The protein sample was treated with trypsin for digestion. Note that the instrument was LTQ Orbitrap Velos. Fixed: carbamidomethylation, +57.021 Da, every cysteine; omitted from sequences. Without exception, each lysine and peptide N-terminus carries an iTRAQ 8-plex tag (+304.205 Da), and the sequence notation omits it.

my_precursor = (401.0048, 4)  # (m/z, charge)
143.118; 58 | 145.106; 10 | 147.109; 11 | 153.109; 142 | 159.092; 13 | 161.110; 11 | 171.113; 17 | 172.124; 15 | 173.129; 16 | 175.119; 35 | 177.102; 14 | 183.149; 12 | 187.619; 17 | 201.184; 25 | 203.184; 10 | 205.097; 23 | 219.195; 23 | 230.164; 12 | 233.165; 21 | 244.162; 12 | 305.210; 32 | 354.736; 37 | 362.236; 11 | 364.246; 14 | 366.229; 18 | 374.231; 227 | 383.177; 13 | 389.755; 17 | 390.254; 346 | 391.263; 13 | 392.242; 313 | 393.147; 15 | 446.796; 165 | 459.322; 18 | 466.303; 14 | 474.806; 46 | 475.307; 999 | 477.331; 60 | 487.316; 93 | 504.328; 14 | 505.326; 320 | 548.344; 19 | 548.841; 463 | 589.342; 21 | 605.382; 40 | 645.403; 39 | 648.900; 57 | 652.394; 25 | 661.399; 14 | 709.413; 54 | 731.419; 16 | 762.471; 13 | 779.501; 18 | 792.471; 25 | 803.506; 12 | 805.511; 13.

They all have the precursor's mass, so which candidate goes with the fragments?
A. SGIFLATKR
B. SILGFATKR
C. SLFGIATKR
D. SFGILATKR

Select C (SLFGIATKR).

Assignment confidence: 99%
Marked peaks: {"143.118": "int GI-CO", "171.113": "int GI", "175.119": "y1", "177.102": "int FG-CO", "205.097": "int FG", "305.210": "whole tag", "354.736": "y3++", "364.246": "a1", "366.229": "y7+++", "390.254": "y4++", "392.242": "b1", "446.796": "y5++", "466.303": "y6-H2O++", "475.307": "y6++", "477.331": "a2", "487.316": "b2-H2O", "505.326": "b2", "548.841": "y7++", "605.382": "y8++", "652.394": "b3", "709.413": "b4", "762.471": "y4-NH3", "779.501": "y4"}